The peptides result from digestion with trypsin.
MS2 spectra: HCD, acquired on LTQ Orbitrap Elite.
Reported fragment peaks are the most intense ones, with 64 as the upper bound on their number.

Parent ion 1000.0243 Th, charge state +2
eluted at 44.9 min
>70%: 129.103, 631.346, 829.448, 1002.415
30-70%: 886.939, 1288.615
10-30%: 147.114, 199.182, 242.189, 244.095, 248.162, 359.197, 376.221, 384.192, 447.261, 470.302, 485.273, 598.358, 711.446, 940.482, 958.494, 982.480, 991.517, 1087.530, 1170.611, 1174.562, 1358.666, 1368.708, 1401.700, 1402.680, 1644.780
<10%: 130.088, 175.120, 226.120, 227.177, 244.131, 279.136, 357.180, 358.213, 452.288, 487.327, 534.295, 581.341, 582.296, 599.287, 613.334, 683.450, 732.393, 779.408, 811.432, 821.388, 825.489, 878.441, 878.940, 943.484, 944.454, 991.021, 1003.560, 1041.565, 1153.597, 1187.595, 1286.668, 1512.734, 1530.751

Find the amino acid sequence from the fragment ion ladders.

Since the precursor at m/z 1000.0243 has charge 2+, its neutral mass is 1998.034 Da.

Starting from water plus a proton (19.018), the y series reads from the C-terminus:
y1 147.114: +128.096 = K
y2 248.162: +101.048 = T
y3 376.221: +128.059 = Q
y4 447.261: +71.040 = A
y5 534.295: +87.034 = S
y6 631.346: +97.051 = P
y7 732.393: +101.047 = T
y8 829.448: +97.055 = P
y9 958.494: +129.046 = E
y10 1087.530: +129.036 = E
y11 1174.562: +87.032 = S
y12 1288.615: +114.053 = N
y13 1401.700: +113.085 = L/I
y15 1644.780: +243.080 = perhaps D + Q, or E + N (order unknown)
The whole peptide (MH+) lies 354.26 above the last y ion, matching a gap, left open

From the N-terminus, the b series, with one proton (1.007) as its origin:
b2 227.177: +226.170 = perhaps L/I + L/I
b4 470.302: +243.125 = perhaps D + K, or R + S (order unknown)
b5 598.358: +128.056 = Q
b6 711.446: +113.088 = L/I
b7 825.489: +114.043 = N
b9 1041.565: +216.076 = perhaps D + T, or E + S (order unknown)
b10 1170.611: +129.046 = E
b12 1368.708: +198.097 = perhaps P + T (order unknown)

Joining the ladders at b 227.177 and y 1644.780: 128.09 = K
Joining the ladders at b 470.302 and y 1644.780: 115.03 = D

Partial sequence: <gap 226.170>KDQLNSEEPTPSAQTK. Any L could be I.

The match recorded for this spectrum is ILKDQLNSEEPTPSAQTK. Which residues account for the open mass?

226.170: IL, 226.168 by calculation
Total: 1998.027 Da calculated, 1998.034 Da from the precursor.

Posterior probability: 0.99
Labelled peaks: 147.114 = y1, 248.162 = y2, 376.221 = y3, 447.261 = y4, 534.295 = y5, 631.346 = y6, 732.393 = y7, 829.448 = y8, 958.494 = y9, 1087.530 = y10, 1174.562 = y11, 1288.615 = y12, 1401.700 = y13, 1644.780 = y15, 886.939 = y16++, 943.484 = y17++, 227.177 = b2, 470.302 = b4, 598.358 = b5, 711.446 = b6, 825.489 = b7, 1041.565 = b9, 1170.611 = b10, 1368.708 = b12, 129.103 = y1-H2O, 130.088 = y1-NH3, 358.213 = y3-H2O, 359.197 = y3-NH3, 613.334 = y6-H2O, 811.432 = y8-H2O, 940.482 = y9-H2O, 1512.734 = y14-NH3, 878.441 = y16-NH3++, 452.288 = b4-H2O, 581.341 = b5-NH3, 1153.597 = b10-NH3, 199.182 = a2, 683.450 = a6, 991.021 = precursor-H2O++, 991.517 = precursor-NH3++, 242.189 = internal LK, 244.095 = internal DQ, 244.131 = internal KD, 357.180 = internal DQL, 384.192 = internal PSAQ, 485.273 = internal LKDQ, 582.296 = internal PTPSAQ, 878.940 = y16-NH3++ M+1